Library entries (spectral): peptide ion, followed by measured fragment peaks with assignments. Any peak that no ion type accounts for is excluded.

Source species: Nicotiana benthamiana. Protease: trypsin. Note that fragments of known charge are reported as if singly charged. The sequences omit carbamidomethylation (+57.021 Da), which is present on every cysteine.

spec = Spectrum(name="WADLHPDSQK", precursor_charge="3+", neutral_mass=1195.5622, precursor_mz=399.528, peakList={574.283: (100, "y5"), 129.102: (81, "y1-H2O"), 110.071: (64, "H immonium"), 159.092: (61, "W immonium"), 147.113: (48, "y1"), 1010.490: (45, "y9"), 711.341: (28, "y6"), 130.086: (27, "y1-NH3"), 824.425: (16, "y7"), 275.169: (15, "y2"), 101.071: (13, "Q immonium"), 258.145: (13, "y2-NH3"), 437.214: (13, "internal ADLH"), 362.203: (11, "y3"), 477.230: (9, "y4")})
Confidence in the match: 0.99

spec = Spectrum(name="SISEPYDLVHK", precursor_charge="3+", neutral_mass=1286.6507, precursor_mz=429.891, peakList={871.467: (100, "y7"), 173.128: (92, "a2"), 189.087: (26, "internal SE-CO"), 611.352: (12, "y5"), 774.413: (12, "y6"), 201.123: (12, "b2"), 136.076: (12, "Y immonium"), 284.172: (12, "y2"), 147.113: (11, "y1"), 217.082: (11, "internal SE"), 129.102: (9, "y1-H2O"), 853.456: (9, "y7-H2O"), 233.128: (7, "internal PY-CO"), 376.151: (7, "internal PYD"), 110.071: (6, "H immonium"), 130.086: (5, "y1-NH3"), 266.162: (5, "y2-H2O"), 489.235: (4, "internal PYDL"), 496.324: (4, "y4"), 725.361: (4, "internal PYDLVH"), 982.498: (4, "y8-H2O"), 261.124: (3, "internal PY"), 102.055: (2, "E immonium"), 314.134: (2, "internal SEP"), 183.113: (2, "b2-H2O")})
Confidence in the match: 0.99

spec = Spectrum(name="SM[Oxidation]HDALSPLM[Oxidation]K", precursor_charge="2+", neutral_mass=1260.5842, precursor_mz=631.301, peakList={1027.523: (100, "y9"), 963.525: (52, "y9-CH4SO"), 129.102: (34, "y1-H2O"), 147.113: (33, "y1"), 890.456: (32, "y8"), 504.285: (30, "y4"), 110.071: (29, "H immonium"), 294.148: (18, "y2"), 775.441: (15, "y7"), 591.318: (14, "y5"), 968.454: (12, "b9"), 130.086: (12, "y1-NH3"), 671.281: (12, "b6"), 558.197: (11, "b5"), 440.288: (11, "y4-CH4SO"), 1110.560: (11, "y10-CH4SO"), 487.161: (10, "b4"), 758.311: (10, "b7"), 826.468: (10, "y8-CH4SO"), 704.399: (8, "y6"), 740.303: (8, "b7-H2O"), 308.135: (8, "b3-CH4SO"), 235.075: (8, "b2")})
Confidence in the match: 0.99

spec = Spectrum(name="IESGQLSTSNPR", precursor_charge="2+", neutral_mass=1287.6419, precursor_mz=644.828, peakList={1046.521: (100, "y10"), 661.326: (82, "y6"), 774.410: (51, "y7"), 215.139: (42, "a2"), 243.134: (40, "b2"), 959.489: (25, "y9"), 574.293: (23, "y5"), 1175.572: (16, "y11"), 273.119: (16, "internal SGQ"), 400.183: (14, "internal TSNP"), 902.468: (13, "y8"), 515.246: (11, "b5"), 272.172: (10, "y2"), 473.246: (10, "y4"), 175.119: (9, "y1"), 101.071: (8, "Q immonium"), 1029.498: (7, "y10-NH3"), 186.087: (6, "internal GQ"), 330.166: (5, "b3"), 628.335: (5, "b6"), 217.082: (4, "internal ES"), 497.235: (4, "b5-H2O"), 402.163: (3, "internal ESGQ"), 242.150: (3, "internal QL"), 102.055: (3, "E immonium"), 1028.514: (3, "y10-H2O"), 1158.546: (2, "y11-NH3"), 487.251: (2, "a5"), 369.180: (2, "b4-H2O"), 255.145: (2, "y2-NH3"), 312.154: (2, "b3-H2O"), 145.061: (2, "internal SG")})
Confidence in the match: 0.99